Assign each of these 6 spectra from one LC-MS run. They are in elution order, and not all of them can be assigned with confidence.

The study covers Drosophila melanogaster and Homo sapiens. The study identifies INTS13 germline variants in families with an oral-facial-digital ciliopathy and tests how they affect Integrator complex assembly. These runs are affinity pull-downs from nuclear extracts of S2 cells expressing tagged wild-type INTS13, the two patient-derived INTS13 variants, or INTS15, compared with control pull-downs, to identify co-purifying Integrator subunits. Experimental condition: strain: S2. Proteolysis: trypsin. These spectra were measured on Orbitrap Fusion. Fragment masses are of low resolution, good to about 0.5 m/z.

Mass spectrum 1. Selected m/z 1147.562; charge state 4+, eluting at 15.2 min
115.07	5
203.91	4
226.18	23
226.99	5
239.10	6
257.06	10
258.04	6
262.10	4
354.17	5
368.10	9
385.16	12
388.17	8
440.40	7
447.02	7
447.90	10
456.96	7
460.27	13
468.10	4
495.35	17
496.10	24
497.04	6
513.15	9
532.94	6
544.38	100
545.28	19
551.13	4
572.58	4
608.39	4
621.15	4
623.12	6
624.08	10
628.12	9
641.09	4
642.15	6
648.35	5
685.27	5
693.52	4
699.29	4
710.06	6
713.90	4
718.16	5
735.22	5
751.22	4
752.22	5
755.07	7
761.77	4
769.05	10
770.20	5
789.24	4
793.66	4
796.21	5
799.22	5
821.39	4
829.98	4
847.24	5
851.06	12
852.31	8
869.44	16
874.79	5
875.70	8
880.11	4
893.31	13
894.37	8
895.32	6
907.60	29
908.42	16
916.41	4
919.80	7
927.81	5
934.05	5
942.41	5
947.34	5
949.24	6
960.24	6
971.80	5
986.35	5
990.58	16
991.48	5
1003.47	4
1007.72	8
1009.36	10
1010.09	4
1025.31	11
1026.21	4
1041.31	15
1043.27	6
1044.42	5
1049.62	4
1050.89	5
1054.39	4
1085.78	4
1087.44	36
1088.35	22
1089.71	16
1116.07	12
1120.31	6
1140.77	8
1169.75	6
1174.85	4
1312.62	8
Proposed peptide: QQQQQQQQQQQQQQQQQQQQQQQLSQPQPPPPAPQQQK as its M+1 isotope
Probability correct: 0.80
Fragment ions: 257.06: b_2 or y_2-H2O | 368.10: b_3-NH3 | 496.10: b_4-NH3 or y_9²⁺ | 513.15: b_4 or y_4-H2O | 544.38: y_10²⁺ | 623.12: b_5-H2O | 624.08: b_5-NH3 | 628.12: y_5 | 641.09: b_5 | 699.29: y_6 | 751.22: b_6-H2O | 752.22: b_6-NH3 | 769.05: b_6 | 770.20: b_6 isotope | 796.21: y_7 | 893.31: y_8 | 894.37: y_8 isotope | 990.58: y_9 | 991.48: y_9 isotope | 1025.31: b_8 | 1026.21: b_8 isotope | 1087.44: y_10 | 1088.35: y_10 isotope | 1312.62: y_12

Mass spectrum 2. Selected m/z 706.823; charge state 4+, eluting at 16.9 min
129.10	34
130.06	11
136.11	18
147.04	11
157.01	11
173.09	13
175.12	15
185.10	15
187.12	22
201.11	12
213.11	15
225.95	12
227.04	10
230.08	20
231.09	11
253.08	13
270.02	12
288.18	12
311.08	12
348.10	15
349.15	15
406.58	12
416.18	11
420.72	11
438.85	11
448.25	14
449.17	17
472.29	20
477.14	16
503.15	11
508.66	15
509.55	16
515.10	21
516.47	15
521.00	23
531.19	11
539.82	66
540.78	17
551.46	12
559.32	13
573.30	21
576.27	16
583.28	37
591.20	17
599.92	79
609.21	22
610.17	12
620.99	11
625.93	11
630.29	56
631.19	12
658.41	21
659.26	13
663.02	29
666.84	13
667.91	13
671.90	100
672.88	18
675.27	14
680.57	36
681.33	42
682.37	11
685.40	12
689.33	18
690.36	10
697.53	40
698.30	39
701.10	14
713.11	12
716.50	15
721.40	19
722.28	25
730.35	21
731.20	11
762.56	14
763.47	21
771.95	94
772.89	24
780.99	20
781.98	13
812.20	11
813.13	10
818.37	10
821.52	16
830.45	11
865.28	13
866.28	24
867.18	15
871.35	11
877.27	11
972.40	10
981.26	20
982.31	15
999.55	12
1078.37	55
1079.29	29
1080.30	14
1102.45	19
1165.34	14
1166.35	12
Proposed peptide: NNHHGHN[Deamidated]GYLNTVTVSPDGSLC[Carbamidomethyl]TSGGK
Probability correct: 0.65
Lower-ranked matches: NN[Deamidated]HHGHNGYLNTVTVSPDGSLC[Carbamidomethyl]TSGGK, 0.20; N[Deamidated]NHHGHNGYLNTVTVSPDGSLC[Carbamidomethyl]TSGGK, 0.10
Protein match: Small ribosomal subunit protein RACK1 (Rack1, O18640)
Fragment ions (first sequence): 129.10: y_1-H2O | 136.11: imm(Y) | 147.04: y_1 | 201.11: a_2 | 348.10: y_4 | 449.17: y_5 | 503.15: b_4 | 539.82: y_11²⁺ | 573.30: b_10²⁺ | 583.28: y_12²⁺ or b_16³⁺ | 591.20: y_6-H2O | 609.21: y_6 | 630.29: b_11²⁺ | 680.57: b_12²⁺ | 722.28: y_7 | 730.35: b_13²⁺ | 771.95: b_14-H2O²⁺ | 780.99: b_14²⁺ | 812.20: b_7 | 830.45: b_15²⁺ | 866.28: y_9 | 867.18: y_9 isotope | 981.26: y_10 | 982.31: y_10 isotope | 1078.37: y_11 | 1079.29: y_11 isotope | 1165.34: y_12 | 1166.35: y_12 isotope

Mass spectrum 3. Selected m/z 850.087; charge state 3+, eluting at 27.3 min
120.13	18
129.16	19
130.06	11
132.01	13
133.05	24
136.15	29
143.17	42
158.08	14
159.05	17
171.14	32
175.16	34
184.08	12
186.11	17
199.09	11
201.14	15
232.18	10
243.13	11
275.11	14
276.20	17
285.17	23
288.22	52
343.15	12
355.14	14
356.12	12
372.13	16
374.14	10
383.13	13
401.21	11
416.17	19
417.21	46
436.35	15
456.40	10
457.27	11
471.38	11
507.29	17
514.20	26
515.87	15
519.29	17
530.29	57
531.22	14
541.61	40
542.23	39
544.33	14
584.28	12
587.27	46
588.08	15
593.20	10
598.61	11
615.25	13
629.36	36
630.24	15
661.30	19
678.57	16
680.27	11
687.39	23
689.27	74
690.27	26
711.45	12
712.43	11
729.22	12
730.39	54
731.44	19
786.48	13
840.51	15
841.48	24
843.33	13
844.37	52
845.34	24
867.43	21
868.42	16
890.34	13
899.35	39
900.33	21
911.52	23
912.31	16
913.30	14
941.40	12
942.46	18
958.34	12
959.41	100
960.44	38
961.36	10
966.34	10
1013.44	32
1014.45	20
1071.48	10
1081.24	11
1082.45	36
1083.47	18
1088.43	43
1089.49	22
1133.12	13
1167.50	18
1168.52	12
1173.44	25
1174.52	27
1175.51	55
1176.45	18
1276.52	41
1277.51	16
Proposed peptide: AVYAHFPINC[Carbamidomethyl]VTSEN[Deamidated]NTVIEIR
Probability correct: 0.60
Lower-ranked matches: AVYAHFPINC[Carbamidomethyl]VTSENN[Deamidated]TVIEIR, 0.40
Protein match: Large ribosomal subunit protein uL6 (RpL9, P50882)
Fragment ions (first sequence): 120.13: imm(F) | 136.15: imm(Y) | 143.17: a_2 | 171.14: b_2 | 175.16: y_1 | 288.22: y_2 | 417.21: y_3 | 507.29: b_9²⁺ | 514.20: a_5 | 530.29: y_4 | 531.22: y_4 isotope | 542.23: b_5 | 587.27: b_10²⁺ | 629.36: y_5 | 630.24: y_5 isotope | 661.30: a_6 | 687.39: b_12²⁺ | 689.27: b_6 | 690.27: b_6 isotope | 730.39: y_6 | 731.44: y_6 isotope | 899.35: b_8 | 900.33: b_8 isotope | 941.40: y_8-H2O | 942.46: y_8-NH3 | 959.41: y_8 | 1013.44: b_9 | 1014.45: b_9 isotope | 1071.48: y_9-NH3 | 1088.43: y_9 | 1089.49: y_9 isotope | 1173.44: b_10 | 1175.51: y_10 | 1176.45: y_10 isotope | 1276.52: y_11 | 1277.51: y_11 isotope

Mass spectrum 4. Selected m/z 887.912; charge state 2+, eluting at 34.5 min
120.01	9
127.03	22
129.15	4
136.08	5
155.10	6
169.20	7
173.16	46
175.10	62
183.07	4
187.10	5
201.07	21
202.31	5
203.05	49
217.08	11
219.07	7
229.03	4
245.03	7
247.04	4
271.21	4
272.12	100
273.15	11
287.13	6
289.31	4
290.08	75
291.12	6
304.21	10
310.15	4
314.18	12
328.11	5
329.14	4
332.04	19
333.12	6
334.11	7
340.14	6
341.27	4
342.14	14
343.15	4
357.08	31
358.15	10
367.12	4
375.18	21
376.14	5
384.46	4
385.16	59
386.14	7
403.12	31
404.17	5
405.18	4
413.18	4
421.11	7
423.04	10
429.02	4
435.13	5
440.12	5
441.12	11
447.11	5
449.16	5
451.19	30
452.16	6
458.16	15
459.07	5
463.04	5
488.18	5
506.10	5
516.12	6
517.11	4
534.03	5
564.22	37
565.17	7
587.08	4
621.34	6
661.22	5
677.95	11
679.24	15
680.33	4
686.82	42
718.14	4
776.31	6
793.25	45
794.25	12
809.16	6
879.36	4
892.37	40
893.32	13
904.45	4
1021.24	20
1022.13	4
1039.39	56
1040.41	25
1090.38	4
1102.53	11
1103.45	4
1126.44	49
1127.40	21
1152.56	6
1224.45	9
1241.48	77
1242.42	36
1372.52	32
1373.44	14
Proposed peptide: AMSIMN[Deamidated]SFVNDIFER
Probability correct: 0.80
Lower-ranked matches: AMSIMNSFVN[Deamidated]DIFER, 0.10
Protein match: Histone H2B (His2B, P02283)
Fragment ions (first sequence): 120.01: imm(F) | 175.10: y_1 or a_2 | 203.05: b_2 | 272.12: b_3-H2O | 287.13: y_2-NH3 | 290.08: b_3 | 304.21: y_2 | 375.18: a_4 | 385.16: b_4-H2O | 403.12: b_4 | 404.17: b_4 isotope | 451.19: y_3 | 452.16: y_3 isotope | 506.10: a_5 | 516.12: b_5-H2O | 534.03: b_5 | 564.22: y_4 | 565.17: y_4 isotope | 661.22: y_5-H2O | 677.95: y_11-H2O²⁺ | 679.24: y_5 | 680.33: y_5 isotope | 686.82: y_11²⁺ | 718.14: b_7-H2O | 776.31: y_6-NH3 | 793.25: y_6 | 794.25: y_6 isotope | 892.37: y_7 | 893.32: y_7 isotope | 1039.39: y_8 | 1040.41: y_8 isotope | 1126.44: y_9 | 1127.40: y_9 isotope | 1224.45: y_10-NH3 | 1241.48: y_10 | 1242.42: y_10 isotope | 1372.52: y_11 | 1373.44: y_11 isotope

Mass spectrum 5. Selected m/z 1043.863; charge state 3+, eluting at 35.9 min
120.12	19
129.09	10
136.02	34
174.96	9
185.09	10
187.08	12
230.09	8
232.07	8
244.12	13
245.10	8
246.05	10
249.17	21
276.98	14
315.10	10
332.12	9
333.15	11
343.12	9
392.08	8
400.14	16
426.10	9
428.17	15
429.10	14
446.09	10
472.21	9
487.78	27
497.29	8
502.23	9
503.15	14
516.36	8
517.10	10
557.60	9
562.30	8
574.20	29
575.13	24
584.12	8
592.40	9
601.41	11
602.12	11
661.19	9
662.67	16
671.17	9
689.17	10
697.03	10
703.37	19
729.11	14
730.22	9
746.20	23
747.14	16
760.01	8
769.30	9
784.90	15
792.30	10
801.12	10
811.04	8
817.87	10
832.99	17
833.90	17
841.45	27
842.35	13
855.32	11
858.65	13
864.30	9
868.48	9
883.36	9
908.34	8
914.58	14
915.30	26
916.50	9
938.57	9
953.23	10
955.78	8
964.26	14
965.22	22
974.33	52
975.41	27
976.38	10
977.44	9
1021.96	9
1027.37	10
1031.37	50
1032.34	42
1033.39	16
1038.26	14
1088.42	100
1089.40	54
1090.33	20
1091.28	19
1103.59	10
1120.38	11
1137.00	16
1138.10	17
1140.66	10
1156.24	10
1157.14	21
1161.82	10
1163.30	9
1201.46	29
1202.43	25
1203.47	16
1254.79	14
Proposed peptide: YIDANTIVHINPC[Carbamidomethyl]GLFVIGGPMGDAGLTGR as its M+1 isotope
Probability correct: 0.99
Chemical formula: C138H218N38O41S2
Fragment ions: 136.02: imm(Y) | 174.96: y_1 | 232.07: y_2 | 276.98: b_2 | 315.10: y_3-H2O | 333.15: y_3 | 392.08: b_3 | 428.17: y_4-H2O | 446.09: y_4 | 487.78: y_10²⁺ | 503.15: y_5 | 574.20: y_6 | 661.19: b_6-NH3 | 689.17: y_7 | 746.20: y_8 | 784.90: b_14²⁺ | 841.45: b_15²⁺ | 974.33: y_10 | 975.41: y_10 isotope | 1027.37: b_9 | 1031.37: y_11 | 1088.42: y_12 | 1089.40: y_12 isotope | 1201.46: y_13 | 1202.43: y_13 isotope

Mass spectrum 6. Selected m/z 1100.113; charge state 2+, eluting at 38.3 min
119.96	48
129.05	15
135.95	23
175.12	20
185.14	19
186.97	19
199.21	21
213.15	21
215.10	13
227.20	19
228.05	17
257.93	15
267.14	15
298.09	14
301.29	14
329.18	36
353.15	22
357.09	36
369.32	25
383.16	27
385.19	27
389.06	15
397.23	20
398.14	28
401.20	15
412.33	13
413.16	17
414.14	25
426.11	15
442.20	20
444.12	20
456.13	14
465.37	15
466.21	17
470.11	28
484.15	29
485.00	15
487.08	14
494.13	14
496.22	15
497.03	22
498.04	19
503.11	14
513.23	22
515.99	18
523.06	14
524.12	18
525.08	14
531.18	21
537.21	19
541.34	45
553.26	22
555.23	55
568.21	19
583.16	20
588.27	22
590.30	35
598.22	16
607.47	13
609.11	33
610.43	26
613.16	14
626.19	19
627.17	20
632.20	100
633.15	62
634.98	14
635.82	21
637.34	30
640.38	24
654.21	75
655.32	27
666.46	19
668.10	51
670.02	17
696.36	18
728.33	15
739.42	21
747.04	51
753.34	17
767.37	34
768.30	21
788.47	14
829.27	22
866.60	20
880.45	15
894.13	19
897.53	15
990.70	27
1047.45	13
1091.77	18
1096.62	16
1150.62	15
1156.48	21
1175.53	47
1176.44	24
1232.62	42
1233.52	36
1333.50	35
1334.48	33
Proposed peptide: VLASGLLLVTGPFALN[Deamidated]SC[Carbamidomethyl]PLR
Probability correct: 0.98
Chemical formula: C100H167N25O28S | Protein match: Large ribosomal subunit protein eL6 (RpL6, Q9V9W3)
Fragment ions: 119.96: imm(F) | 175.12: y_1 | 185.14: a_2 | 213.15: b_2 | 353.15: b_4-H2O | 385.19: y_3 | 513.23: a_6 | 541.34: b_6 | 588.27: y_10²⁺ | 632.20: y_5 | 654.21: b_7 | 655.32: b_7 isotope | 739.42: a_8 | 747.04: y_6 | 767.37: b_8 | 768.30: b_8 isotope | 866.60: b_9 | 1175.53: y_10 | 1176.44: y_10 isotope | 1232.62: y_11 | 1233.52: y_11 isotope | 1333.50: y_12 | 1334.48: y_12 isotope